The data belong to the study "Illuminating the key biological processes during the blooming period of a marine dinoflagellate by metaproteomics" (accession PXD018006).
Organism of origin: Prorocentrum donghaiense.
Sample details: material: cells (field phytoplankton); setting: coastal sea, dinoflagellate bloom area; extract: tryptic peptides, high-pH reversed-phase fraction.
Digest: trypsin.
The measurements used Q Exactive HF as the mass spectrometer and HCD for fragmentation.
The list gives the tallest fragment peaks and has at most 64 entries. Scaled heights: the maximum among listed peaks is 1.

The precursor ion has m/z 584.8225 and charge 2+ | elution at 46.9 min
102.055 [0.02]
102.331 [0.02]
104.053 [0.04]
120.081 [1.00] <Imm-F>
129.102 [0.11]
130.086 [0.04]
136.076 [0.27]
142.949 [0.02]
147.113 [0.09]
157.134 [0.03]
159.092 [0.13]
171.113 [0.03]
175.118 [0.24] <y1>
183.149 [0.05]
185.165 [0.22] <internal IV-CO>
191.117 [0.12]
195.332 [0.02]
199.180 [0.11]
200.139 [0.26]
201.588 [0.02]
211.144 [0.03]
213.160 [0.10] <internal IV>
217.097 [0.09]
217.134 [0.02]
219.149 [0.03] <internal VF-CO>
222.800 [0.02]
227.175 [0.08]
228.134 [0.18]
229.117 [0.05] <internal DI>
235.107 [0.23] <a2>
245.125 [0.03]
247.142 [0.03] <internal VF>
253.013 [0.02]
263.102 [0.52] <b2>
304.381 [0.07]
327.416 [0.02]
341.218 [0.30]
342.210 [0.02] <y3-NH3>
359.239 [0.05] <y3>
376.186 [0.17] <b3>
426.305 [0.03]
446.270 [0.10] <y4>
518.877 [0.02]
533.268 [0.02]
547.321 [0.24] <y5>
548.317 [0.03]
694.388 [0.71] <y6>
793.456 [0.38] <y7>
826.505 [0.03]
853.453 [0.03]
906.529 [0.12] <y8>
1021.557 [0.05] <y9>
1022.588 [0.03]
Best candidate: FDIVFTSALR
Chance of being right: 99%
Formula: C55H85N13O15
Monoisotopic mass: 1167.6288 Da
Intensity explained: 64%
Source protein: phosphoglycerate mutase (2,3-diphosphoglycerate-dependent) (PCOR1329_LOCUS76155, A0ABN9XF13)
Position in protein: 1794-1803
Neutral mass: 1167.630 Da